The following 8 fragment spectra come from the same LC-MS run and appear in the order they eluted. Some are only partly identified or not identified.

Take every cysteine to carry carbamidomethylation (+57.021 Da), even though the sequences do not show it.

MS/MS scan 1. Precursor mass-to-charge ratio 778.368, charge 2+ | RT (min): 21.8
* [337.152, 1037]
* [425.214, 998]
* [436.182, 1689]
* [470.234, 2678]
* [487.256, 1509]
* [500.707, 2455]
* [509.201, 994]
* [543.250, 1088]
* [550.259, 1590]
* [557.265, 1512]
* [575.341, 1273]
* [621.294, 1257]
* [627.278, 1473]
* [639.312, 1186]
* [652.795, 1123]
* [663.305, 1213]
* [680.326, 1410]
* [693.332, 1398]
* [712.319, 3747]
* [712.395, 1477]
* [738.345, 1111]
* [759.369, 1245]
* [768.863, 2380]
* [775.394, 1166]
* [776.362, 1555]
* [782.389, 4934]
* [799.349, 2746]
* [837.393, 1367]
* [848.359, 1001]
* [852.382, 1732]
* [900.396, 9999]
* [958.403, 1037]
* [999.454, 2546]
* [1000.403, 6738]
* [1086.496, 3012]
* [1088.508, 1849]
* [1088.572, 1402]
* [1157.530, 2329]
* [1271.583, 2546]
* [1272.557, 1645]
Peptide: GNINASVTSSTEM[Oxidation]TK, 99%
Theoretical neutral mass: 1554.7196 Da | Organism: Arabidopsis thaliana | Residues whose order the peaks leave open: G1-I3, S10-K15
Peaks accounted for:
* [337.152, 1037] "unknown"
* [425.214, 998] "unknown"
* [436.182, 1689] "unknown"
* [470.234, 2678] "b5"
* [487.256, 1509] "unknown"
* [500.707, 2455] "unknown"
* [509.201, 994] "unknown"
* [543.250, 1088] "unknown"
* [550.259, 1590] "unknown"
* [557.265, 1512] "b6"
* [575.341, 1273] "unknown"
* [621.294, 1257] "unknown"
* [627.278, 1473] "y12-H2O 2+"
* [639.312, 1186] "b7-NH3"
* [652.795, 1123] "unknown"
* [663.305, 1213] "unknown"
* [680.326, 1410] "unknown"
* [693.332, 1398] "unknown"
* [712.319, 3747] "y6"
* [712.395, 1477] "unknown"
* [738.345, 1111] "unknown"
* [759.369, 1245] "unknown"
* [768.863, 2380] "unknown"
* [775.394, 1166] "unknown"
* [776.362, 1555] "unknown"
* [782.389, 4934] "unknown"
* [799.349, 2746] "y7"
* [837.393, 1367] "unknown"
* [848.359, 1001] "unknown"
* [852.382, 1732] "unknown"
* [900.396, 9999] "y8"
* [958.403, 1037] "unknown"
* [999.454, 2546] "y9"
* [1000.403, 6738] "unknown"
* [1086.496, 3012] "y10"
* [1088.508, 1849] "unknown"
* [1088.572, 1402] "unknown"
* [1157.530, 2329] "y11"
* [1271.583, 2546] "y12"
* [1272.557, 1645] "unknown"

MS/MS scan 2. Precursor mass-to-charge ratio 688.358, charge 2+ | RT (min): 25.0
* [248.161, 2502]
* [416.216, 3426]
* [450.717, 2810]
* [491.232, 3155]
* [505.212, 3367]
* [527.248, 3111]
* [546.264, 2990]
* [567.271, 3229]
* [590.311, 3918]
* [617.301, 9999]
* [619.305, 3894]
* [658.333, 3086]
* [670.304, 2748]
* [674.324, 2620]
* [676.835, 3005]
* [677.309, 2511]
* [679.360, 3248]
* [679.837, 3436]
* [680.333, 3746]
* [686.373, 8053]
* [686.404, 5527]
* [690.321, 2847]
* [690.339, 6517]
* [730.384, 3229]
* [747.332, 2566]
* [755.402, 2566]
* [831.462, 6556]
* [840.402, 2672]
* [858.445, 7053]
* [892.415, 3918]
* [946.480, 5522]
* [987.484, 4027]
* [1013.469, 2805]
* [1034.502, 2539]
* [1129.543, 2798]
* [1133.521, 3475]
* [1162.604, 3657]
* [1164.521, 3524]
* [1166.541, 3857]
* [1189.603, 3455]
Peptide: SVDKDLQNIDTK, 99%
Theoretical neutral mass: 1374.6991 Da | Residues whose order the peaks leave open: S1-V2, D3-K4, I9-D10, T11-K12
Peaks accounted for:
* [248.161, 2502] "y2"
* [416.216, 3426] "unknown"
* [450.717, 2810] "b8 2+"
* [491.232, 3155] "unknown"
* [505.212, 3367] "unknown"
* [527.248, 3111] "b5-H2O"
* [546.264, 2990] "unknown"
* [567.271, 3229] "unknown"
* [590.311, 3918] "y5"
* [617.301, 9999] "unknown"
* [619.305, 3894] "unknown"
* [658.333, 3086] "b6"
* [670.304, 2748] "unknown"
* [674.324, 2620] "unknown"
* [676.835, 3005] "unknown"
* [677.309, 2511] "unknown"
* [679.360, 3248] "parent-H2O 2+"
* [679.837, 3436] "parent-NH3 2+"
* [680.333, 3746] "parent-NH3 2+ M+1"
* [686.373, 8053] "unknown"
* [686.404, 5527] "unknown"
* [690.321, 2847] "unknown"
* [690.339, 6517] "unknown"
* [730.384, 3229] "unknown"
* [747.332, 2566] "unknown"
* [755.402, 2566] "unknown"
* [831.462, 6556] "y7"
* [840.402, 2672] "unknown"
* [858.445, 7053] "unknown"
* [892.415, 3918] "unknown"
* [946.480, 5522] "y8"
* [987.484, 4027] "unknown"
* [1013.469, 2805] "unknown"
* [1034.502, 2539] "unknown"
* [1129.543, 2798] "unknown"
* [1133.521, 3475] "unknown"
* [1162.604, 3657] "unknown"
* [1164.521, 3524] "unknown"
* [1166.541, 3857] "unknown"
* [1189.603, 3455] "y10"

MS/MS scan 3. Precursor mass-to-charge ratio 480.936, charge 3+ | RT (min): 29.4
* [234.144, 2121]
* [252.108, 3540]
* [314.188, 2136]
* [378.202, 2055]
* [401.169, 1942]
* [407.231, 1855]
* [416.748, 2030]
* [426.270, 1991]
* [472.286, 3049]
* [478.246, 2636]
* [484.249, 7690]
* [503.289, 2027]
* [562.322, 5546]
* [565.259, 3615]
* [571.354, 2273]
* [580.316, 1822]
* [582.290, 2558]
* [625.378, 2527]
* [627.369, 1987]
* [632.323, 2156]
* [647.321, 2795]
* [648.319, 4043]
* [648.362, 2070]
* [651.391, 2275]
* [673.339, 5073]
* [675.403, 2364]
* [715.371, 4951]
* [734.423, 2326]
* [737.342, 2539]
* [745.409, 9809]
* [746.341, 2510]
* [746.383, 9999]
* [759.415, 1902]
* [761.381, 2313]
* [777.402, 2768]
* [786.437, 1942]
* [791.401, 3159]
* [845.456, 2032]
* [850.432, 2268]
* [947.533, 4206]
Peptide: VSAVHNVYVSPLR, 90%
Theoretical neutral mass: 1439.7885 Da | Residues whose order the peaks leave open: V1-H5, N6-V7, S10-R13
Peaks accounted for:
* [234.144, 2121] "unknown"
* [252.108, 3540] "unknown"
* [314.188, 2136] "unknown"
* [378.202, 2055] "unknown"
* [401.169, 1942] "unknown"
* [407.231, 1855] "unknown"
* [416.748, 2030] "unknown"
* [426.270, 1991] "unknown"
* [472.286, 3049] "y4"
* [478.246, 2636] "unknown"
* [484.249, 7690] "unknown"
* [503.289, 2027] "unknown"
* [562.322, 5546] "unknown"
* [565.259, 3615] "unknown"
* [571.354, 2273] "y5"
* [580.316, 1822] "unknown"
* [582.290, 2558] "unknown"
* [625.378, 2527] "unknown"
* [627.369, 1987] "unknown"
* [632.323, 2156] "unknown"
* [647.321, 2795] "unknown"
* [648.319, 4043] "unknown"
* [648.362, 2070] "unknown"
* [651.391, 2275] "unknown"
* [673.339, 5073] "unknown"
* [675.403, 2364] "unknown"
* [715.371, 4951] "unknown"
* [734.423, 2326] "y6"
* [737.342, 2539] "unknown"
* [745.409, 9809] "unknown"
* [746.341, 2510] "unknown"
* [746.383, 9999] "unknown"
* [759.415, 1902] "unknown"
* [761.381, 2313] "unknown"
* [777.402, 2768] "unknown"
* [786.437, 1942] "unknown"
* [791.401, 3159] "unknown"
* [845.456, 2032] "unknown"
* [850.432, 2268] "unknown"
* [947.533, 4206] "y8"

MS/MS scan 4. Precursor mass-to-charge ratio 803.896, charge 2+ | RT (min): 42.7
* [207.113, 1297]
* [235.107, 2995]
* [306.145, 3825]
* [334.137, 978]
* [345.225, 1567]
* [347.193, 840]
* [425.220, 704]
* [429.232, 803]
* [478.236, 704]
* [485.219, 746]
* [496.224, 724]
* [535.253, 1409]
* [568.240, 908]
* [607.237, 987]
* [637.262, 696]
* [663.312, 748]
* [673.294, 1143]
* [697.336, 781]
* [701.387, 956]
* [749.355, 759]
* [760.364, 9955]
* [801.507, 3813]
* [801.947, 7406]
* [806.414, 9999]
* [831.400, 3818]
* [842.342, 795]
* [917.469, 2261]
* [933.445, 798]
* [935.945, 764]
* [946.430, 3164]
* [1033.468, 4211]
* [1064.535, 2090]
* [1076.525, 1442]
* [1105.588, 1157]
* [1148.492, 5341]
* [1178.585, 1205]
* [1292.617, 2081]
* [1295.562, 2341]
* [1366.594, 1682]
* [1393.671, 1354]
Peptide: NVTNNFSEENILGR, 99%
Theoretical neutral mass: 1605.7747 Da | Residues whose order the peaks leave open: N1-V2, S7-E8, E9-I11, L12-R14
Peaks accounted for:
* [207.113, 1297] "unknown"
* [235.107, 2995] "unknown"
* [306.145, 3825] "unknown"
* [334.137, 978] "unknown"
* [345.225, 1567] "y3"
* [347.193, 840] "unknown"
* [425.220, 704] "unknown"
* [429.232, 803] "unknown"
* [478.236, 704] "unknown"
* [485.219, 746] "unknown"
* [496.224, 724] "unknown"
* [535.253, 1409] "unknown"
* [568.240, 908] "unknown"
* [607.237, 987] "unknown"
* [637.262, 696] "unknown"
* [663.312, 748] "unknown"
* [673.294, 1143] "b6-NH3"
* [697.336, 781] "y12 2+"
* [701.387, 956] "y6"
* [749.355, 759] "unknown"
* [760.364, 9955] "unknown"
* [801.507, 3813] "unknown"
* [801.947, 7406] "unknown"
* [806.414, 9999] "unknown"
* [831.400, 3818] "unknown"
* [842.342, 795] "unknown"
* [917.469, 2261] "y8"
* [933.445, 798] "unknown"
* [935.945, 764] "unknown"
* [946.430, 3164] "unknown"
* [1033.468, 4211] "unknown"
* [1064.535, 2090] "y9"
* [1076.525, 1442] "unknown"
* [1105.588, 1157] "unknown"
* [1148.492, 5341] "unknown"
* [1178.585, 1205] "y10"
* [1292.617, 2081] "y11"
* [1295.562, 2341] "unknown"
* [1366.594, 1682] "unknown"
* [1393.671, 1354] "y12"

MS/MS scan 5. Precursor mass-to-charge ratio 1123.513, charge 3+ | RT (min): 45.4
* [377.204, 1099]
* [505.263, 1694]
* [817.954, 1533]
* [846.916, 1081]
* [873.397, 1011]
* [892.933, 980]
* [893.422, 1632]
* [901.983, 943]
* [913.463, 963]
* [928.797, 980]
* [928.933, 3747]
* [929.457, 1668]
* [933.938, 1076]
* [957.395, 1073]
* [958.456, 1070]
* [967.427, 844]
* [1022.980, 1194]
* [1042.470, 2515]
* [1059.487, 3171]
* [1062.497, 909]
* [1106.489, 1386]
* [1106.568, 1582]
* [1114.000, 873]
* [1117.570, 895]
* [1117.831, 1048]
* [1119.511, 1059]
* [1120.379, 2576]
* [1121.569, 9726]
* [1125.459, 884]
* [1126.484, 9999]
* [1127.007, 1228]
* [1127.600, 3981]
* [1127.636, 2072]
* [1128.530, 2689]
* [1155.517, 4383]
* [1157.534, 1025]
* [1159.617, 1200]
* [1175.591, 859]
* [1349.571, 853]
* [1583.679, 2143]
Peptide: QGESDKIDSVPSNVTDISFNSEQQEEQTEK, 60%
Peaks accounted for:
* [377.204, 1099] "y3"
* [505.263, 1694] "y4"
* [817.954, 1533] "unknown"
* [846.916, 1081] "unknown"
* [873.397, 1011] "b8"
* [892.933, 980] "unknown"
* [893.422, 1632] "b17 2+"
* [901.983, 943] "unknown"
* [913.463, 963] "unknown"
* [928.797, 980] "unknown"
* [928.933, 3747] "unknown"
* [929.457, 1668] "unknown"
* [933.938, 1076] "unknown"
* [957.395, 1073] "unknown"
* [958.456, 1070] "unknown"
* [967.427, 844] "unknown"
* [1022.980, 1194] "unknown"
* [1042.470, 2515] "b10-NH3"
* [1059.487, 3171] "b10"
* [1062.497, 909] "unknown"
* [1106.489, 1386] "unknown"
* [1106.568, 1582] "unknown"
* [1114.000, 873] "unknown"
* [1117.570, 895] "unknown"
* [1117.831, 1048] "parent-NH3 3+"
* [1119.511, 1059] "unknown"
* [1120.379, 2576] "unknown"
* [1121.569, 9726] "unknown"
* [1125.459, 884] "unknown"
* [1126.484, 9999] "unknown"
* [1127.007, 1228] "unknown"
* [1127.600, 3981] "unknown"
* [1127.636, 2072] "unknown"
* [1128.530, 2689] "unknown"
* [1155.517, 4383] "y20 2+"
* [1157.534, 1025] "unknown"
* [1159.617, 1200] "unknown"
* [1175.591, 859] "unknown"
* [1349.571, 853] "y11"
* [1583.679, 2143] "y13"

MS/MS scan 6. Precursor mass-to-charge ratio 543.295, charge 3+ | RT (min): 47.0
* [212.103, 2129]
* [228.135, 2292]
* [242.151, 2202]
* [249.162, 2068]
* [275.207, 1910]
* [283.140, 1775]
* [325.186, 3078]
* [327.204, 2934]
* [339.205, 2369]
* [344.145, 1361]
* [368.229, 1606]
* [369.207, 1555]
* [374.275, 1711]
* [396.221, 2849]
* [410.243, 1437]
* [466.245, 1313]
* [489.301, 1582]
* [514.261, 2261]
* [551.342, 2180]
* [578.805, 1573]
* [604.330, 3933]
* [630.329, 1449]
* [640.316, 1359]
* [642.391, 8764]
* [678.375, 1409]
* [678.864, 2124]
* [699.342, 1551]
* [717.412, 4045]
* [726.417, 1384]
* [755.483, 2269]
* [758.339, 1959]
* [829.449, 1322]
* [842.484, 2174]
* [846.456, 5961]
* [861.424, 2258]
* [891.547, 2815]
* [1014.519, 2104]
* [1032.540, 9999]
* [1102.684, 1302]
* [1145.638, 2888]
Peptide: SLAPNIWELDDVKK, 99%
Theoretical neutral mass: 1626.8617 Da | Residues whose order the peaks leave open: S1-A3, N5-I6
Peaks accounted for:
* [212.103, 2129] "unknown"
* [228.135, 2292] "unknown"
* [242.151, 2202] "unknown"
* [249.162, 2068] "unknown"
* [275.207, 1910] "y2"
* [283.140, 1775] "internal APN"
* [325.186, 3078] "internal PNI"
* [327.204, 2934] "unknown"
* [339.205, 2369] "unknown"
* [344.145, 1361] "internal LDD"
* [368.229, 1606] "unknown"
* [369.207, 1555] "b4"
* [374.275, 1711] "y3"
* [396.221, 2849] "internal LAPN"
* [410.243, 1437] "unknown"
* [466.245, 1313] "unknown"
* [489.301, 1582] "y4"
* [514.261, 2261] "unknown"
* [551.342, 2180] "unknown"
* [578.805, 1573] "unknown"
* [604.330, 3933] "y5"
* [630.329, 1449] "y10 2+"
* [640.316, 1359] "unknown"
* [642.391, 8764] "unknown"
* [678.375, 1409] "unknown"
* [678.864, 2124] "y11 2+"
* [699.342, 1551] "unknown"
* [717.412, 4045] "y6"
* [726.417, 1384] "unknown"
* [755.483, 2269] "unknown"
* [758.339, 1959] "unknown"
* [829.449, 1322] "unknown"
* [842.484, 2174] "unknown"
* [846.456, 5961] "y7"
* [861.424, 2258] "unknown"
* [891.547, 2815] "unknown"
* [1014.519, 2104] "y8-H2O"
* [1032.540, 9999] "y8"
* [1102.684, 1302] "unknown"
* [1145.638, 2888] "unknown"

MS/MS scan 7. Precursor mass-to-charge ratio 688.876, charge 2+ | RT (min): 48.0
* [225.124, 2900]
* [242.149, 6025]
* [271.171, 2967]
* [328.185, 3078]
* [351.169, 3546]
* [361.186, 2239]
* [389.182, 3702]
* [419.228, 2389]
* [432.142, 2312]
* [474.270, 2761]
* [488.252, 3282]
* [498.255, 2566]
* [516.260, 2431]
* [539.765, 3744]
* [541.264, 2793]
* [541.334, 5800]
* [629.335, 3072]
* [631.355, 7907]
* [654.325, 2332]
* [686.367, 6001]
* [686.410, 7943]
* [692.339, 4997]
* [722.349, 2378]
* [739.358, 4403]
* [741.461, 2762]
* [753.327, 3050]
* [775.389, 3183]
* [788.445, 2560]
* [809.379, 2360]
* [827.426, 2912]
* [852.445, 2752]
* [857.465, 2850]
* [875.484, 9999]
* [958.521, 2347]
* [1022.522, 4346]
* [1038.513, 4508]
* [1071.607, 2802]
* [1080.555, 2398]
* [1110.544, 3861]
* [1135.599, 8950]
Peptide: IQLM[Oxidation]SVGSDLLGK, 90%
Theoretical neutral mass: 1375.7381 Da | Residues whose order the peaks leave open: I1-Q2, V6-K13
Peaks accounted for:
* [225.124, 2900] "b2-NH3"
* [242.149, 6025] "b2"
* [271.171, 2967] "unknown"
* [328.185, 3078] "unknown"
* [351.169, 3546] "unknown"
* [361.186, 2239] "unknown"
* [389.182, 3702] "internal QLM[Oxidation]"
* [419.228, 2389] "unknown"
* [432.142, 2312] "unknown"
* [474.270, 2761] "unknown"
* [488.252, 3282] "unknown"
* [498.255, 2566] "unknown"
* [516.260, 2431] "unknown"
* [539.765, 3744] "unknown"
* [541.264, 2793] "unknown"
* [541.334, 5800] "unknown"
* [629.335, 3072] "unknown"
* [631.355, 7907] "unknown"
* [654.325, 2332] "unknown"
* [686.367, 6001] "unknown"
* [686.410, 7943] "unknown"
* [692.339, 4997] "unknown"
* [722.349, 2378] "unknown"
* [739.358, 4403] "unknown"
* [741.461, 2762] "unknown"
* [753.327, 3050] "unknown"
* [775.389, 3183] "unknown"
* [788.445, 2560] "y8"
* [809.379, 2360] "unknown"
* [827.426, 2912] "unknown"
* [852.445, 2752] "unknown"
* [857.465, 2850] "y9-H2O"
* [875.484, 9999] "y9"
* [958.521, 2347] "y10-CH4SO"
* [1022.522, 4346] "y10"
* [1038.513, 4508] "unknown"
* [1071.607, 2802] "y11-CH4SO"
* [1080.555, 2398] "unknown"
* [1110.544, 3861] "unknown"
* [1135.599, 8950] "y11"

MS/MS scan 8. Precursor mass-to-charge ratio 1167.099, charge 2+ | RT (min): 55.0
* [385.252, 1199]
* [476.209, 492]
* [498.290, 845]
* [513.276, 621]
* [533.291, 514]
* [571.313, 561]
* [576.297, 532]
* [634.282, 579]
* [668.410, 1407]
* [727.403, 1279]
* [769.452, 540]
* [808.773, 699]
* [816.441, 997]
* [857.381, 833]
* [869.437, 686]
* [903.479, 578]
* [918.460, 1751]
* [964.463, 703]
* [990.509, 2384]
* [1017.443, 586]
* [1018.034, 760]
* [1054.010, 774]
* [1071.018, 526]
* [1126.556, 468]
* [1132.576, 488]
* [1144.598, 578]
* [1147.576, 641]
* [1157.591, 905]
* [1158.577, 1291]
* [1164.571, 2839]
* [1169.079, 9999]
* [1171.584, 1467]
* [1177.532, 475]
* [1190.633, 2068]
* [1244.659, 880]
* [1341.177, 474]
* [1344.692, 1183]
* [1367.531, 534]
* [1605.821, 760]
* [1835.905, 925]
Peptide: LLVGDPSTCTVSISSPSVLEGSK, 90%
Theoretical neutral mass: 2332.1832 Da | Residues whose order the peaks leave open: V3-D5, P6-V11, S12-I13, P16-V18, L19-K23
Peaks accounted for:
* [385.252, 1199] "unknown"
* [476.209, 492] "unknown"
* [498.290, 845] "b5"
* [513.276, 621] "unknown"
* [533.291, 514] "y5"
* [571.313, 561] "unknown"
* [576.297, 532] "unknown"
* [634.282, 579] "unknown"
* [668.410, 1407] "unknown"
* [727.403, 1279] "unknown"
* [769.452, 540] "unknown"
* [808.773, 699] "unknown"
* [816.441, 997] "y8"
* [857.381, 833] "unknown"
* [869.437, 686] "unknown"
* [903.479, 578] "y9"
* [918.460, 1751] "y18 2+"
* [964.463, 703] "unknown"
* [990.509, 2384] "y10"
* [1017.443, 586] "unknown"
* [1018.034, 760] "unknown"
* [1054.010, 774] "y21 2+"
* [1071.018, 526] "unknown"
* [1126.556, 468] "unknown"
* [1132.576, 488] "unknown"
* [1144.598, 578] "unknown"
* [1147.576, 641] "unknown"
* [1157.591, 905] "unknown"
* [1158.577, 1291] "parent-NH3 2+"
* [1164.571, 2839] "unknown"
* [1169.079, 9999] "unknown"
* [1171.584, 1467] "unknown"
* [1177.532, 475] "unknown"
* [1190.633, 2068] "y12"
* [1244.659, 880] "unknown"
* [1341.177, 474] "unknown"
* [1344.692, 1183] "unknown"
* [1367.531, 534] "unknown"
* [1605.821, 760] "unknown"
* [1835.905, 925] "y18"

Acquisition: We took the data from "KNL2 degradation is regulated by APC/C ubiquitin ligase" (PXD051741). This one is from Arabidopsis thaliana. Sample details: extract: IgG bead affinity purification, in-gel tryptic digest. The protein sample was treated with trypsin for digestion. Acquired on maXis.